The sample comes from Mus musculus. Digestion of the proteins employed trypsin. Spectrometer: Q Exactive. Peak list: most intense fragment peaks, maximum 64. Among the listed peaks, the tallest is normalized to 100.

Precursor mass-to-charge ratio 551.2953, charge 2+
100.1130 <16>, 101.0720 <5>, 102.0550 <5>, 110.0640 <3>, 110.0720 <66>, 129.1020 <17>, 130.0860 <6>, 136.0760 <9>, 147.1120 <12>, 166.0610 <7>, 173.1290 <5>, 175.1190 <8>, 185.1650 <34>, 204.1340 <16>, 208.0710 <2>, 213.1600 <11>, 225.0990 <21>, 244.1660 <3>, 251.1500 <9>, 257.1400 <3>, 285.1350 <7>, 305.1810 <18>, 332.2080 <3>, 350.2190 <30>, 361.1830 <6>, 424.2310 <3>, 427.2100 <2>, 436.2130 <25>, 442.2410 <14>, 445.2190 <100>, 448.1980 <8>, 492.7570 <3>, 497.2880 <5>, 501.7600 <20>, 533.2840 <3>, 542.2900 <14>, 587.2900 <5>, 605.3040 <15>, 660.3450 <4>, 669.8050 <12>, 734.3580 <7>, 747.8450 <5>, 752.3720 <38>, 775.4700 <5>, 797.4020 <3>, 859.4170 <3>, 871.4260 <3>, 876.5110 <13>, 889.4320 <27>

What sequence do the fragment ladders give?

At charge 2+, a precursor m/z of 551.2953 gives a neutral mass of 1100.576 Da.

y ions in order from the C-terminus, measured from water plus a proton (19.018):
y1 147.1120: +128.0942 = K
y2 204.1340: +57.0220 = G
y3 305.1810: +101.0470 = T
y4 442.2410: +137.0600 = H
y5 605.3040: +163.0630 = Y
y6 752.3720: +147.0680 = F
y7 889.4320: +137.0600 = H
From the last y ion to the whole peptide (MH+): 212.15 = a gap that fits L/I + V (order open)

Stepping through the b ions from the N-terminus, beginning from a proton (1.007):
b2 213.1600: +212.1527 = a gap that fits L/I + V (order open)
b3 350.2190: +137.0590 = H
b4 497.2880: +147.0690 = F
b5 660.3450: +163.0570 = Y
b6 797.4020: +137.0570 = H
Final b -> MH+ less water: 286.17 = residues left unassigned

Combined: {212.1527}HFYHTGK. These steps give only the mass of each gap.

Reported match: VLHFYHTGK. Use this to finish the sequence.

VL weighs 212.152, for the gap of 212.1527.
Whole peptide: calculated 1100.577 Da, measured 1100.576.

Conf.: 0.99
Explained peaks: {"imm H": 110.07, "y1-H2O": 129.10, "y1-NH3": 130.09, "imm Y": 136.08, "y1": 147.11, "a2": 185.17, "y2": 204.13, "b2": 213.16, "int LH": 251.15, "int HF-CO": 257.14, "int HF": 285.14, "y3": 305.18, "b3-H2O": 332.21, "b3": 350.22, "y4-H2O": 424.23, "y7-H2O++": 436.21, "y4": 442.24, "y7++": 445.22, "int HFY": 448.20, "y8-H2O++": 492.76, "b4": 497.29, "y8++": 501.76, "precursor-H2O++": 542.29, "y5-H2O": 587.29, "y5": 605.30, "b5": 660.35, "y6-H2O": 734.36, "y6": 752.37, "b6": 797.40, "y7-H2O": 871.43, "y7": 889.43}